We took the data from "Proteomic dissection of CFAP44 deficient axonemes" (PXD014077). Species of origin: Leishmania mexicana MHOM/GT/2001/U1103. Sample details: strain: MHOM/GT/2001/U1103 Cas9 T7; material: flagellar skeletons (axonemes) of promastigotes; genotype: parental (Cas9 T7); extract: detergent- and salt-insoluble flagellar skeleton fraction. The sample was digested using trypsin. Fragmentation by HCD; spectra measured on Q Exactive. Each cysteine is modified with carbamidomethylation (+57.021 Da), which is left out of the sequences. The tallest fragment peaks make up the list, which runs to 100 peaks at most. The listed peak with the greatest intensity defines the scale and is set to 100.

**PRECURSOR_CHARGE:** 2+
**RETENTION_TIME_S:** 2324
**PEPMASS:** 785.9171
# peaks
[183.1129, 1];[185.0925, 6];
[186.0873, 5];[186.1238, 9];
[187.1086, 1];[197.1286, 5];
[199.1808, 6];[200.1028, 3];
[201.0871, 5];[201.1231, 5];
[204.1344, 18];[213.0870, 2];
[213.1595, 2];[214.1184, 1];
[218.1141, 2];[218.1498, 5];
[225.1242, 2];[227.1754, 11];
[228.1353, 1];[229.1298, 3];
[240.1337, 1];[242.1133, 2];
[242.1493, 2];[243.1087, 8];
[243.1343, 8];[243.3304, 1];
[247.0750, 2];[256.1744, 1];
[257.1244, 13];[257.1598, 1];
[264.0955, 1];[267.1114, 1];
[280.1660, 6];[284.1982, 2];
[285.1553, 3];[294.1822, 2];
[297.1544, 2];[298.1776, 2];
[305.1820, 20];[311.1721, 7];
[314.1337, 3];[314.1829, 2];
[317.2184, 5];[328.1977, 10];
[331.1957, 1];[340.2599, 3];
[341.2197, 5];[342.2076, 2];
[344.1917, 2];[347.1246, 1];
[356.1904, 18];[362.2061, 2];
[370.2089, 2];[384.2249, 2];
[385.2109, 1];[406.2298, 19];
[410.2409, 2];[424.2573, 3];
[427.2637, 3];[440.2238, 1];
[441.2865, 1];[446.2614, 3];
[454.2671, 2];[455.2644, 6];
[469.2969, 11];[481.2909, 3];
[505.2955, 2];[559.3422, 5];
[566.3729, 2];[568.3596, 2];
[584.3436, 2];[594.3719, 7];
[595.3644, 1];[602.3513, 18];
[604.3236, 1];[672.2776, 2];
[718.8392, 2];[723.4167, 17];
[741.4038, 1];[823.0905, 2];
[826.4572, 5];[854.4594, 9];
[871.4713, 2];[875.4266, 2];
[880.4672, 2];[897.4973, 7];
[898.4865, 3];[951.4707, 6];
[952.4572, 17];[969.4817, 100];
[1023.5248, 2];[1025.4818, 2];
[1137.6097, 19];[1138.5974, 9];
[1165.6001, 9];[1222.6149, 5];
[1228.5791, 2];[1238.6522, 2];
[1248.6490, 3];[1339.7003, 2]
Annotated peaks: 204.1344: y2 | 305.1820: y3 | 406.2298: y4 | 505.2955: y5 | 602.3513: y6 | 256.1744: b2 | 481.2909: b5 | 594.3719: b6 | 723.4167: b7 | 362.2061: b7 2+ | 854.4594: b8 | 969.4817: b9 | 1165.6001: b11 | 186.1238: y2-H2O | 187.1086: y2-NH3 | 584.3436: y6-H2O | 951.4707: b9-H2O | 952.4572: b9-NH3 | 1248.6490: b12-H2O | 826.4572: a8 | 1137.6097: a11 | 183.1129: VT-H2O internal | 185.0925: DP-CO internal | 197.1286: PV internal | 201.1231: VT internal | 213.0870: DP internal | 225.1242: IE-H2O internal | 243.1343: IE internal | 247.0750: MD internal | 280.1660: PVT-H2O internal | 298.1776: PVT internal
Peptide matches:
1. RVGPAIEMDPVTTGK - confident
Chemical formula: C67H115N19O22S | Monoisotopic mass: 1569.8185 Da | Matched intensity: 58% | Backbone bonds with an ion: 10 of 14 | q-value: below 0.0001 | Protein: Succinate dehydrogenase (LMXM_15_0990, E9AQ98) | Location: 172-186 | Precursor neutral mass: 1569.820 Da | Stretches of unproven order: R1-V2, G3-A5, G14-K15